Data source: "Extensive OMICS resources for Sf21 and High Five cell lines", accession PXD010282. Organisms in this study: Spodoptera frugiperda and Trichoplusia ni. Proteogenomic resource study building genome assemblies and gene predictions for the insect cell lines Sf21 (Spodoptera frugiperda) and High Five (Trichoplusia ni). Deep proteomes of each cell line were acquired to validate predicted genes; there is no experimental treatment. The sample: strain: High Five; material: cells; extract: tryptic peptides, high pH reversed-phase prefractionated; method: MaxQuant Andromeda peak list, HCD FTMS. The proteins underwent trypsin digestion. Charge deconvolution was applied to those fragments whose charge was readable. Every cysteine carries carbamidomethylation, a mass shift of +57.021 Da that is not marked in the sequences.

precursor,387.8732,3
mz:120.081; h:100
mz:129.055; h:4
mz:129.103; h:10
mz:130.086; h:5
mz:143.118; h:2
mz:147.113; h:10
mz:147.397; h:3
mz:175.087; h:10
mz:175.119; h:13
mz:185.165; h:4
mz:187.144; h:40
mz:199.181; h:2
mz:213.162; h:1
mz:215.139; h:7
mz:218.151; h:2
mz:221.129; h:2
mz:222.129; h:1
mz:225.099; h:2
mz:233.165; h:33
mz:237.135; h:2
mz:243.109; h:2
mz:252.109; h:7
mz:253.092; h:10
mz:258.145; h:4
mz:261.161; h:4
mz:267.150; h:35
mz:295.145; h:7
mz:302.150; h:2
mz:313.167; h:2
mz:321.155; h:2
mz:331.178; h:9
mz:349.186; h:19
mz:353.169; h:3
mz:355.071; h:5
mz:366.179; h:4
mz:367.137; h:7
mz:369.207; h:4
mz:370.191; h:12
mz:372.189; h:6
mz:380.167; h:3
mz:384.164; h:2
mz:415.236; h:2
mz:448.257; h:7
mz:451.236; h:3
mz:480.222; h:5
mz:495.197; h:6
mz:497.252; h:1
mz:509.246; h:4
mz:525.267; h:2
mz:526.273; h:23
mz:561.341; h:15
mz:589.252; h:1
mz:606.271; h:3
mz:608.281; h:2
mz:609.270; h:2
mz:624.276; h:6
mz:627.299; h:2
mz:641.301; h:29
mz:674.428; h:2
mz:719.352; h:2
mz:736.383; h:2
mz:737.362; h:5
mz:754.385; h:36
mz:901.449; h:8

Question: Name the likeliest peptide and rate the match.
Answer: IFFIDHNQK
Confidence: 0.99

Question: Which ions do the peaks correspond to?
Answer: 147.113 -> y(1) | 526.273 -> y(4) | 641.301 -> y(5) | 321.155 -> y(5)++ | 754.385 -> y(6) | 901.449 -> y(7) | 451.236 -> y(7)++ | 261.161 -> b(2) | 129.103 -> y(1)-H2O | 130.086 -> y(1)-NH3 | 258.145 -> y(2)-NH3 | 372.189 -> y(3)-NH3 | 509.246 -> y(4)-NH3 | 624.276 -> y(5)-NH3 | 736.383 -> y(6)-H2O | 737.362 -> y(6)-NH3 | 233.165 -> a(2) | 225.099 -> int. DH-CO | 243.109 -> int. NQ | 252.109 -> int. HN | 253.092 -> int. DH | 267.150 -> int. FF-CO | 295.145 -> int. FF | 366.179 -> int. IDH | 367.137 -> int. DHN | 380.167 -> int. HNQ | 480.222 -> int. IDHN | 495.197 -> int. DHNQ | 120.081 -> immonium F

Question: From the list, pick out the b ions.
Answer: b2.

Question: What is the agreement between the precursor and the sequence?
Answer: The error is -0.1 ppm, given a calculated m/z of 387.8732.